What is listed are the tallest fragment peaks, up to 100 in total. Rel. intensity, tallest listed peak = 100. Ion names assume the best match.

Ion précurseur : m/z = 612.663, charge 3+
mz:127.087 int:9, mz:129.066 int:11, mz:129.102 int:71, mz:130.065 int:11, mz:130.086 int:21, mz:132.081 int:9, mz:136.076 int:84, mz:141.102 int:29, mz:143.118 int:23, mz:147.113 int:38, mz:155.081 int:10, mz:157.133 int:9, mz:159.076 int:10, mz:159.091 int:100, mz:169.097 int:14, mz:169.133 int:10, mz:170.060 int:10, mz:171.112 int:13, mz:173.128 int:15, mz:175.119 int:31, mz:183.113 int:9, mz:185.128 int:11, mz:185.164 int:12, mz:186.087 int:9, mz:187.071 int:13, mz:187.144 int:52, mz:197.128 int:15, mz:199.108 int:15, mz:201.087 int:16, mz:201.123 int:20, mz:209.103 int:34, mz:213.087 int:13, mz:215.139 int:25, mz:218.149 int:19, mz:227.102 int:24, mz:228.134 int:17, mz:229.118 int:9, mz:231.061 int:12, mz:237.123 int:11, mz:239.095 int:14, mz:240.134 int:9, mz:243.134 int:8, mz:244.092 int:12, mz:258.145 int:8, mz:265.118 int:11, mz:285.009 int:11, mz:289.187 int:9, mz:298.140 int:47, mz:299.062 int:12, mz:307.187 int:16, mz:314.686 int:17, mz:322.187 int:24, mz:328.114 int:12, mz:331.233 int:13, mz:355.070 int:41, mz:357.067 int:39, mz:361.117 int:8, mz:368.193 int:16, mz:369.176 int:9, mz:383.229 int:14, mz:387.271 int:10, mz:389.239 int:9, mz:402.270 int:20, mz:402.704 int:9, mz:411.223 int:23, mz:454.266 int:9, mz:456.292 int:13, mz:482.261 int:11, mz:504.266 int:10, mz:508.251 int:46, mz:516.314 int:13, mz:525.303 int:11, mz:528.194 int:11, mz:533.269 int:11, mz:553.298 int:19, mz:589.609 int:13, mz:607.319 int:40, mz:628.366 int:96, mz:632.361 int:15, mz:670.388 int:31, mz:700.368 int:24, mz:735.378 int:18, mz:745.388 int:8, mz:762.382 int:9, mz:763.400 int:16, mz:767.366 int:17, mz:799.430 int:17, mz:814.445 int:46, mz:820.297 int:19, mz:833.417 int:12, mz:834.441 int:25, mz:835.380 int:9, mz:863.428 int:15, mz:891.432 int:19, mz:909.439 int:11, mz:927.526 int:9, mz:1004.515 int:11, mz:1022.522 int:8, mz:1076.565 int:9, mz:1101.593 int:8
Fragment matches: 147.113 -> y1 +K, 218.149 -> y2 +A, 331.233 -> y3 +I, 402.270 -> y4 +A, 628.366 -> y6 +PE, 314.686 -> y6^2, 814.445 -> y7 +W, 927.526 -> y8 +L, 1101.593 -> y10 +SS, 209.103 -> b2 +AH, 322.187 -> b3 +I, 508.251 -> b5 +GE, 607.319 -> b6 +V, 735.378 -> b7 +Q, 368.193 -> b7^2, 909.439 -> b9 +SS, 1022.522 -> b10 +L, 129.102 -> y1-H2O, 130.086 -> y1-NH3, 201.123 -> y2-NH3, 402.704 -> b8-H2O^2, 891.432 -> b9-H2O, 1004.515 -> b10-H2O, 298.140 -> internal PEA, 411.223 -> internal PEAI, 482.261 -> internal PEAIA, 159.091 -> W immonium
Top candidate: AHIGEVQSSLWPEAIAK [very high]
Modifications: none
Molecular formula: C83H130N22O25
Intensity explained: 41%
Cleavages seen: 12 of 16
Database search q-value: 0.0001
Neutral mass: 1834.967 Da
Order taken from the database: A1-H2, G4-E5, P12-E13

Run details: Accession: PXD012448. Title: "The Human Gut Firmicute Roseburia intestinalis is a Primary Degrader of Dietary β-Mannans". Sample source (organism): Roseburia intestinalis L1-82. Conditions of this sample: strain: L1-82; genome: PRJNA30005; medium: YCFA with 0.5% glucose; time: mid-exponential phase. The proteins underwent trypsin digestion. Fragment spectra were generated by HCD and measured on Q Exactive.